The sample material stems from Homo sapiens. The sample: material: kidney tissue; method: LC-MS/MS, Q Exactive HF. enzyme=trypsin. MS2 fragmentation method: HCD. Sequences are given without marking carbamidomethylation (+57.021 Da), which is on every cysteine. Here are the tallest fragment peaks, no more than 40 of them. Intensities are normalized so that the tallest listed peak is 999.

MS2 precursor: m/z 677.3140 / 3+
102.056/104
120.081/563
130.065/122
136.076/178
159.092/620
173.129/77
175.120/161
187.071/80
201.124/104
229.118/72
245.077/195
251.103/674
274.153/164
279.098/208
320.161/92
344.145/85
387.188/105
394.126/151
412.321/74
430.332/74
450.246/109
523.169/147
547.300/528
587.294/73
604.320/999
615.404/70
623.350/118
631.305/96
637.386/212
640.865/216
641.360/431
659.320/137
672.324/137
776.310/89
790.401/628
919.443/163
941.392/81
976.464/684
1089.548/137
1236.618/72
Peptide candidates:
  DYDEVTAFLGEWGPFQR	confident, 99%
Modified residues: none | Precursor error: -0.8 ppm | Intensity explained: 81% | Cleavages seen: 12 of 16
Annotated peaks: 604.320 = y5, 976.464 = y8, 251.103 = a2, 790.401 = y6, 159.092 = imm. W, 120.081 = imm. F, 547.300 = y4, 279.098 = b2, 245.077 = DE internal, 136.076 = imm. Y, 274.153 = y4++, 919.443 = y7, 175.120 = y1, 394.126 = b3, 523.169 = b4, 1089.548 = y9, 450.246 = y3, 387.188 = y6-NH3++, 102.056 = imm. E, 201.124 = VT internal, 320.161 = TAF internal, 776.310 = b7-H2O, 344.145 = DEV internal, 941.392 = b8, 187.071 = GE internal, 173.129 = VT-CO internal, 587.294 = y5-NH3, 229.118 = EV internal, 1236.618 = y10